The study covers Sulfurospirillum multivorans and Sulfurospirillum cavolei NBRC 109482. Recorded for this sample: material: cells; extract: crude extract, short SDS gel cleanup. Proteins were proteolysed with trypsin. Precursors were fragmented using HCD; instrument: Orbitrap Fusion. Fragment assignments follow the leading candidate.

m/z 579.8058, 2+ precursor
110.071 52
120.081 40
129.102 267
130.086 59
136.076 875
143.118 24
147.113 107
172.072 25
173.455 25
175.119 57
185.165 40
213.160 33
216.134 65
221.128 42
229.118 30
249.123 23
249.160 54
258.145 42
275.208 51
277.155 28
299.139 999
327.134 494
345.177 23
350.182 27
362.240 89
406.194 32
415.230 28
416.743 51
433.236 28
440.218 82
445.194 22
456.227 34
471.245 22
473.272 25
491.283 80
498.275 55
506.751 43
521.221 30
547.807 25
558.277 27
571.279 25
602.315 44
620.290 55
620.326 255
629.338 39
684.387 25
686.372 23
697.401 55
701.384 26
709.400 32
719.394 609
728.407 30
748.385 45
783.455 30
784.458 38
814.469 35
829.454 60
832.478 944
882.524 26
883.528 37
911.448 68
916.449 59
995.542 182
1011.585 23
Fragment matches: 147.113 (y1); 275.208 (y2); 362.240 (y3); 491.283 (y4); 620.326 (y5); 719.394 (y6); 832.478 (y7); 416.743 (y7++); 995.542 (y8); 498.275 (y8++); 327.134 (b2); 440.218 (b3); 506.751 (b8++); 129.102 (y1-H2O); 130.086 (y1-NH3); 473.272 (y4-H2O); 602.315 (y5-H2O); 701.384 (y6-H2O); 814.469 (y7-H2O); 299.139 (a2); 185.165 (int. IV-CO); 213.160 (int. IV); 216.134 (int. SK); 229.118 (int. VE); 249.160 (int. YI-CO); 277.155 (int. YI); 345.177 (int. ESK); 445.194 (int. VEES); 471.245 (int. IVEE); 136.076 (Imm-Y)
Possible sequences: {"YYIVEESKK": "firm"}
PTMs: none
Molecular formula: C54H83N11O17
Calculated mass: 1157.5968 Da
Precursor mass error: +0.2 ppm
Intensity explained: 82%
Cleavages seen: 8 of 8
Protein match: Uncharacterized protein (SMUL_0448, A0AA86AJR3)
Position in protein: 40-48
Residues the ladder does not order: none
Probable co-eluting peptide: FTYKVDGSDK, charge 2, m/z 580.29; its peaks: 249.123 (b2); 406.194 (y4); 521.221 (y5); 620.290 (y6); 748.385 (y7); 911.448 (y8)